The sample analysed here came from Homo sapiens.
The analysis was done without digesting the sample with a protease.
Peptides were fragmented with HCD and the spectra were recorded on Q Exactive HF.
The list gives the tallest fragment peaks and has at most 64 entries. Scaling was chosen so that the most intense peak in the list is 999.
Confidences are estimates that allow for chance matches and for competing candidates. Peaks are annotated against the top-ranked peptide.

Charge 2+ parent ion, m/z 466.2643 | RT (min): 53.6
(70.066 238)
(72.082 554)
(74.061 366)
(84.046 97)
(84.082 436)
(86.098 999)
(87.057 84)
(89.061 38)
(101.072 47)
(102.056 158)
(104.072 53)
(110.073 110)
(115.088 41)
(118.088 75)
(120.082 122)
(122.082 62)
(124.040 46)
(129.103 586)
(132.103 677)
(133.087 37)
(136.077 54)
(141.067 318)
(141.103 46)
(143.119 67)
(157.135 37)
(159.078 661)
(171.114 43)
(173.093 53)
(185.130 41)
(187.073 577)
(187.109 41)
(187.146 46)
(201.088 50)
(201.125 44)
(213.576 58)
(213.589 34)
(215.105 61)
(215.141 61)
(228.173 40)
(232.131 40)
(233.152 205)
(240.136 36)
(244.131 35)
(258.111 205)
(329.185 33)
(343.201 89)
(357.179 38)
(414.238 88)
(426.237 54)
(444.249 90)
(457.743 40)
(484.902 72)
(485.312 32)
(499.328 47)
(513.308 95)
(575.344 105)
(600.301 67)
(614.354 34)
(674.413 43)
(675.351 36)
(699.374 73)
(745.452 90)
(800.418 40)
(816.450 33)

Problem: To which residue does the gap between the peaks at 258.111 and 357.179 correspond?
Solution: With a residue mass of 99.068, valine (V) matches the gap of 99.068.

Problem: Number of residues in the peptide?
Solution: 9 residues.

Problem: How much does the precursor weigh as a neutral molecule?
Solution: Subtract 1.00728 from the m/z and multiply the result by 2: 930.514 Da.

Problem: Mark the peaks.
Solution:
132.103  y1 +L
233.152  y2 +T
575.344  y5 +KDV
674.413  y6 +V
745.452  y7 +A
187.073  b2 +GE
258.111  b3 +A
357.179  b4 +V
600.301  b6 +KD
699.374  b7 +V
800.418  b8 +T
215.141  y2-H2O
159.078  a2
329.185  a4
143.119  int. AV-CO
171.114  int. AV
173.093  int. EA-CO
187.109  int. DV-CO
201.088  int. EA
201.125  int. VT
215.105  int. DV
228.173  int. VK
244.131  int. KD
343.201  int. VKD
414.238  int. AVKD
444.249  int. KDVT
72.082  immonium V
74.061  immonium T
84.046  immonium E-H2O
84.082  immonium K-NH3
86.098  immonium L/I
102.056  immonium E

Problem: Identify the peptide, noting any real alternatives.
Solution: GEAVKDVTL [almost certain]

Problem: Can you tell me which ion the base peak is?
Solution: The ion at m/z 86.098 is immonium L/I, corresponding to the immonium ion of leucine or isoleucine.

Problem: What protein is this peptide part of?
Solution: Intercellular adhesion molecule 5 (ICAM5, Q9UMF0), residues 477 to 485.

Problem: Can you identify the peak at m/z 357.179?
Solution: The annotation at m/z 357.179 is b4, which stands for the first 4 residues (GEAV), charge 1+.

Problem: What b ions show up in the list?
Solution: b2, b3, b4, b6, b7 and b8.